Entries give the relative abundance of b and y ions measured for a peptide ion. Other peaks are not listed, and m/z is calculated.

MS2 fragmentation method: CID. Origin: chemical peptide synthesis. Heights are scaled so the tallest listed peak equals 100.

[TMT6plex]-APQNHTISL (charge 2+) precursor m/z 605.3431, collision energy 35
mz 219.134 intens 3 (y2)
mz 301.207 intens 4 (b1)
mz 389.214 intens 21 (b5++)
mz 439.738 intens 100 (b6++)
mz 496.280 intens 77 (b7++)
mz 526.319 intens 7 (b3)
mz 539.796 intens 69 (b8++)
mz 570.325 intens 3 (y5)
mz 640.362 intens 10 (b4)
mz 684.367 intens 3 (y6)
mz 777.421 intens 12 (b5)
mz 878.468 intens 4 (b6)
mz 909.479 intens 4 (y8)

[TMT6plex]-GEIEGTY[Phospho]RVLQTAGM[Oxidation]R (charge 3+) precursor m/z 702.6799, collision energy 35
mz 287.192 intens 3 (b1)
mz 379.176 intens 4 (y3)
mz 416.234 intens 18 (b2)
mz 450.213 intens 6 (y4)
mz 524.290 intens 3 (y9++)
mz 529.318 intens 12 (b3)
mz 551.261 intens 12 (y5)
mz 608.284 intens 25 (b8++)
mz 645.805 intens 5 (y10++)
mz 658.361 intens 100 (b4)
mz 679.319 intens 11 (y6)
mz 714.360 intens 37 (b10++)
mz 715.382 intens 14 (b5)
mz 724.839 intens 33 (y12++)
mz 778.390 intens 47 (b11++)
mz 789.361 intens 3 (y13++)
mz 792.403 intens 10 (y7)
mz 816.430 intens 8 (b6)
mz 828.913 intens 10 (b12++)
mz 845.903 intens 18 (y14++)
mz 864.432 intens 13 (b13++)
mz 891.472 intens 8 (y8)
mz 892.943 intens 16 (b14++)
mz 910.424 intens 2 (y15++)
mz 966.460 intens 20 (b15++)
mz 1059.460 intens 2 (b7)

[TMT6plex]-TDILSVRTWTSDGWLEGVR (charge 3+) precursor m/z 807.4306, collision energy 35
mz 230.629 intens 6 (y4++)
mz 287.171 intens 2 (y5++)
mz 331.218 intens 21 (b1)
mz 446.245 intens 53 (b2)
mz 460.251 intens 3 (y4)
mz 507.811 intens 12 (b7++)
mz 558.335 intens 5 (b8++)
mz 559.329 intens 15 (b3)
mz 560.275 intens 8 (y10++)
mz 573.336 intens 6 (y5)
mz 651.374 intens 8 (b9++)
mz 653.315 intens 3 (y11++)
mz 672.413 intens 17 (b4)
mz 701.898 intens 13 (b10++)
mz 745.414 intens 12 (b11++)
mz 759.445 intens 15 (b5)
mz 781.889 intens 11 (y13++)
mz 802.928 intens 4 (b12++)
mz 816.436 intens 100 (y7)
mz 831.438 intens 31 (b13++)
mz 858.513 intens 8 (b6)
mz 874.939 intens 13 (y15++)
mz 924.478 intens 24 (b14++)
mz 931.463 intens 18 (y8)
mz 981.020 intens 22 (b15++)
mz 988.023 intens 84 (y17++)
mz 1014.615 intens 2 (b7)
mz 1018.495 intens 10 (y9)
mz 1045.541 intens 67 (b16++)
mz 1074.052 intens 30 (b17++)
mz 1115.662 intens 3 (b8)
mz 1119.543 intens 13 (y10)
mz 1123.586 intens 28 (b18++)
mz 1305.622 intens 6 (y11)
mz 1406.670 intens 7 (y12)

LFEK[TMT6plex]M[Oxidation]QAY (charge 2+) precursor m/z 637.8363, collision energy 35
mz 261.160 intens 3 (b2)
mz 381.177 intens 2 (y3)
mz 390.202 intens 3 (b3)
mz 443.239 intens 2 (y5++)
mz 447.751 intens 3 (b5++)
mz 507.760 intens 4 (y6++)
mz 511.781 intens 14 (b6++)
mz 528.212 intens 4 (y4)
mz 547.299 intens 100 (b7++)
mz 581.294 intens 5 (y7++)
mz 747.460 intens 7 (b4)
mz 885.470 intens 7 (y5)
mz 894.496 intens 6 (b5)
mz 1014.513 intens 4 (y6)
mz 1022.554 intens 2 (b6)

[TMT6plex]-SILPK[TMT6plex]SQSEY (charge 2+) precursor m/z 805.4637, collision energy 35
mz 317.202 intens 16 (b1)
mz 430.286 intens 30 (b2)
mz 485.756 intens 2 (y6++)
mz 499.344 intens 12 (b5++)
mz 534.282 intens 2 (y7++)
mz 542.860 intens 6 (b6++)
mz 543.370 intens 50 (b3)
mz 606.889 intens 24 (b7++)
mz 640.423 intens 1 (b4)
mz 650.405 intens 15 (b8++)
mz 714.927 intens 67 (b9++)
mz 970.504 intens 4 (y6)
mz 997.681 intens 3 (b5)
mz 1067.557 intens 100 (y7)
mz 1084.713 intens 1 (b6)
mz 1180.641 intens 28 (y8)
mz 1293.725 intens 10 (y9)

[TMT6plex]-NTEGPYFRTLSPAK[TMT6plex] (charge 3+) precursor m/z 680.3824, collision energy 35
mz 272.686 intens 4 (y3++)
mz 344.213 intens 7 (b1)
mz 376.276 intens 26 (y1)
mz 423.268 intens 5 (y6++)
mz 445.261 intens 6 (b2)
mz 447.313 intens 5 (y2)
mz 501.319 intens 2 (y7++)
mz 544.366 intens 38 (y3)
mz 574.303 intens 41 (b3)
mz 597.809 intens 33 (b8++)
mz 631.398 intens 40 (y4)
mz 648.333 intens 16 (b9++)
mz 656.385 intens 5 (y9++)
mz 704.875 intens 15 (b10++)
mz 728.378 intens 2 (b5)
mz 733.422 intens 100 (y11++)
mz 744.482 intens 7 (y5)
mz 748.391 intens 12 (b11++)
mz 797.943 intens 12 (y12++)
mz 832.436 intens 11 (b13++)
mz 845.529 intens 21 (y6)
mz 848.467 intens 24 (y13++)
mz 891.441 intens 11 (b6)
mz 1038.509 intens 6 (b7)
mz 1194.610 intens 1 (b8)
mz 1311.762 intens 1 (y9)
mz 1408.815 intens 1 (y10)
mz 1495.774 intens 1 (b11)

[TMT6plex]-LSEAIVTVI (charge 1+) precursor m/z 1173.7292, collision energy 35
mz 430.286 intens 2 (b2)
mz 559.329 intens 16 (b3)
mz 630.366 intens 34 (b4)
mz 743.450 intens 71 (b5)
mz 842.518 intens 100 (b6)
mz 943.566 intens 64 (b7)
mz 1042.635 intens 38 (b8)

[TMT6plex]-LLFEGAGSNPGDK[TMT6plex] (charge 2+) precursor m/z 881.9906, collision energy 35
mz 343.254 intens 36 (b1)
mz 376.276 intens 100 (y1)
mz 456.338 intens 51 (b2)
mz 491.303 intens 8 (y2)
mz 548.324 intens 4 (y3)
mz 603.407 intens 30 (b3)
mz 645.377 intens 97 (y4)
mz 710.867 intens 2 (y12++)
mz 732.449 intens 75 (b4)
mz 759.420 intens 21 (y5)
mz 789.471 intens 30 (b5)
mz 846.452 intens 19 (y6)
mz 860.508 intens 40 (b6)
mz 903.473 intens 39 (y7)
mz 917.529 intens 15 (b7)
mz 974.510 intens 14 (y8)
mz 1004.561 intens 20 (b8)
mz 1031.532 intens 70 (y9)
mz 1118.604 intens 71 (b9)
mz 1160.574 intens 29 (y10)
mz 1215.657 intens 2 (b10)
mz 1272.679 intens 5 (b11)
mz 1307.643 intens 38 (y11)
mz 1387.706 intens 92 (b12)
mz 1420.727 intens 28 (y12)

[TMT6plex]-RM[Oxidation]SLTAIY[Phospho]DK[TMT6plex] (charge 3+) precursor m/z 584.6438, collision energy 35
mz 193.639 intens 3 (b1++)
mz 267.157 intens 4 (b2++)
mz 310.673 intens 9 (b3++)
mz 367.670 intens 24 (y3++)
mz 376.276 intens 83 (y1)
mz 386.271 intens 50 (b1)
mz 417.739 intens 58 (b5++)
mz 424.212 intens 26 (y4++)
mz 453.257 intens 100 (b6++)
mz 459.730 intens 9 (y5++)
mz 491.303 intens 33 (y2)
mz 510.254 intens 73 (y6++)
mz 533.307 intens 2 (b2)
mz 566.796 intens 12 (y7++)
mz 610.312 intens 1 (y8++)
mz 620.339 intens 1 (b3)
mz 631.314 intens 18 (b8++)
mz 683.830 intens 1 (y9++)
mz 688.828 intens 71 (b9++)
mz 733.423 intens 8 (b4)
mz 734.332 intens 81 (y3)
mz 834.471 intens 3 (b5)
mz 847.416 intens 89 (y4)
mz 905.508 intens 9 (b6)
mz 918.453 intens 45 (y5)
mz 1018.592 intens 2 (b7)
mz 1019.501 intens 15 (y6)
mz 1132.585 intens 2 (y7)
mz 1219.617 intens 2 (y8)

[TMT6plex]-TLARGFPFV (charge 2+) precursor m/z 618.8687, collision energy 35
mz 265.155 intens 9 (y2)
mz 331.218 intens 8 (b1)
mz 336.224 intens 13 (b4++)
mz 362.207 intens 41 (y3)
mz 364.734 intens 8 (b5++)
mz 397.221 intens 1 (y7++)
mz 438.269 intens 20 (b6++)
mz 444.302 intens 12 (b2)
mz 453.763 intens 5 (y8++)
mz 486.795 intens 39 (b7++)
mz 509.276 intens 9 (y4)
mz 515.339 intens 13 (b3)
mz 560.329 intens 100 (b8++)
mz 566.297 intens 4 (y5)
mz 671.440 intens 9 (b4)
mz 722.398 intens 3 (y6)
mz 728.462 intens 5 (b5)
mz 793.436 intens 13 (y7)
mz 875.530 intens 22 (b6)
mz 906.520 intens 25 (y8)
mz 1119.651 intens 1 (b8)

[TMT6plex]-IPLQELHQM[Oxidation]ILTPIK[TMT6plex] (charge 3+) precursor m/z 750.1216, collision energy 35
mz 343.254 intens 23 (b1)
mz 344.234 intens 3 (y4++)
mz 376.276 intens 30 (y1)
mz 400.776 intens 3 (y5++)
mz 457.318 intens 3 (y6++)
mz 489.360 intens 10 (y2)
mz 530.836 intens 15 (y7++)
mz 553.391 intens 3 (b3)
mz 586.413 intens 100 (y3)
mz 594.865 intens 45 (y8++)
mz 663.394 intens 17 (y9++)
mz 668.368 intens 43 (b9++)
mz 681.450 intens 5 (b4)
mz 687.460 intens 53 (y4)
mz 719.936 intens 28 (y10++)
mz 724.910 intens 45 (b10++)
mz 781.452 intens 35 (b11++)
mz 784.458 intens 5 (y11++)
mz 800.544 intens 38 (y5)
mz 810.492 intens 35 (b5)
mz 831.976 intens 33 (b12++)
mz 880.503 intens 7 (b13++)
mz 905.029 intens 3 (y13++)
mz 913.628 intens 17 (y6)
mz 923.576 intens 22 (b6)
mz 937.045 intens 8 (b14++)
mz 953.555 intens 53 (y14++)
mz 1060.635 intens 22 (b7)
mz 1188.694 intens 7 (b8)
mz 1325.781 intens 2 (y9)